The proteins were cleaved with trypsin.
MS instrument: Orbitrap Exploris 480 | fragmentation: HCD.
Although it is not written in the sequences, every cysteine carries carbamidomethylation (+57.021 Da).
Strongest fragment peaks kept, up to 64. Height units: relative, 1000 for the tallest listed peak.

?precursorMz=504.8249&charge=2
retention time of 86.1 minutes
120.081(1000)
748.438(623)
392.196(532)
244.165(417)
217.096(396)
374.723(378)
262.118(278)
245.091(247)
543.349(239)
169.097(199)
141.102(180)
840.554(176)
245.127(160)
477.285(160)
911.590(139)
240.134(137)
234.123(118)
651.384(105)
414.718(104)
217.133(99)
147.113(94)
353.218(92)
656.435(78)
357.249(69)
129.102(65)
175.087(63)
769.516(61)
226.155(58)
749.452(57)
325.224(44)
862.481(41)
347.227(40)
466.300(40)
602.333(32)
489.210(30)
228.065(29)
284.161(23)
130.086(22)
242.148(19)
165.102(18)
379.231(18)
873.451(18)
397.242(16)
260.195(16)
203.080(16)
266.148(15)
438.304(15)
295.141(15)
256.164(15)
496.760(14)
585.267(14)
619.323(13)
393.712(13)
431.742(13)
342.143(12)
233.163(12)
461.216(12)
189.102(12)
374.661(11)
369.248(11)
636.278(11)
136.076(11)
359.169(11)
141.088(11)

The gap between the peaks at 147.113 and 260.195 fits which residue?
A gap of 113.082 fits leucine or isoleucine (L/I), residue mass 113.084.

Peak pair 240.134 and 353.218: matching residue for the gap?
Peak-to-peak difference 113.084; matches leucine or isoleucine (L/I), residue mass 113.084.

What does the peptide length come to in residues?
10 residues in total.

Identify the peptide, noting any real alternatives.
PAALIPVSIK
Chance of being right: 99%
Other possibilities: none

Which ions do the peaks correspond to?
y1-H2O	129.102
y1-NH3	130.086
a2	141.102
y1	147.113
b2	169.097
b3	240.134
int(AAL)	256.164
y2	260.195
int(PVS-H2O)	266.148
int(PVS)	284.161
a4	325.224
y3	347.227
b4	353.218
int(AALI)	369.248
int(IPVS)	397.242
a5	438.304
b5	466.300
y5	543.349
y6	656.435
b8	749.452
y7	769.516
y8	840.554
y9	911.590

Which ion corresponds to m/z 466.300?
The signal at m/z 466.300 is annotated b5: the first 5 residues (PAALI), charge 1+.